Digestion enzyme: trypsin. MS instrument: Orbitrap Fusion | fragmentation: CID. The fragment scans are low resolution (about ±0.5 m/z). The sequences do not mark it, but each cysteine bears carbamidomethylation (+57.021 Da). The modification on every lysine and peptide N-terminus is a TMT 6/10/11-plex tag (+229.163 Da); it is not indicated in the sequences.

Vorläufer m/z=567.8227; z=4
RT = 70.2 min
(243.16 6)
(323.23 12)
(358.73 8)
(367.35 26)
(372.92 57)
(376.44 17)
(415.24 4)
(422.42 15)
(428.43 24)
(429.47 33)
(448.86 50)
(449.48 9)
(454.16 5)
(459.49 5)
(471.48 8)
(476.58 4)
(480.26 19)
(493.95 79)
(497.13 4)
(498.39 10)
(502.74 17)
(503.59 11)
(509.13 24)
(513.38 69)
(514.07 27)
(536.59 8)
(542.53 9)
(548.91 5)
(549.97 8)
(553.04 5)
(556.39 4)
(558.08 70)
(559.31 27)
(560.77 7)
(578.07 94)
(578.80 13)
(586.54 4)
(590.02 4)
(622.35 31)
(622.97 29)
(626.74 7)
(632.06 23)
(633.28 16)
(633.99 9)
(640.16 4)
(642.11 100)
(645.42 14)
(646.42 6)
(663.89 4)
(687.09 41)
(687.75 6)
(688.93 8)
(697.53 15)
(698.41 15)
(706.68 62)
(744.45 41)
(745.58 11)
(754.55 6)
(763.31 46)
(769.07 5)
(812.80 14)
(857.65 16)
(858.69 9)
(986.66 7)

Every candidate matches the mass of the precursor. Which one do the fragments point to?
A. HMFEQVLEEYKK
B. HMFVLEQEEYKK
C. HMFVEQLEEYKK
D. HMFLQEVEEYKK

Best fit: B

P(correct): 0.99
Marked peaks:
mz,ion
376.44,y1
448.86,y3 2+
513.38,y4 2+
578.07,y5 2+
642.11,y6 2+
428.43,y6 3+
706.68,y7 2+
471.48,y7 3+
763.31,y8 2+
509.13,y8 3+
812.80,y9 2+
367.35,b1
498.39,b2
645.42,b3
323.23,b3 2+
744.45,b4
372.92,b4 2+
857.65,b5
429.47,b5 2+
986.66,b6
493.95,b6 2+
558.08,b7 2+
622.35,b8 2+
687.09,b9 2+
632.06,b11 3+
697.53,y7-H2O 2+
548.91,b7-H2O 2+
646.42,b3 isotope
745.58,b4 isotope
858.69,b5 isotope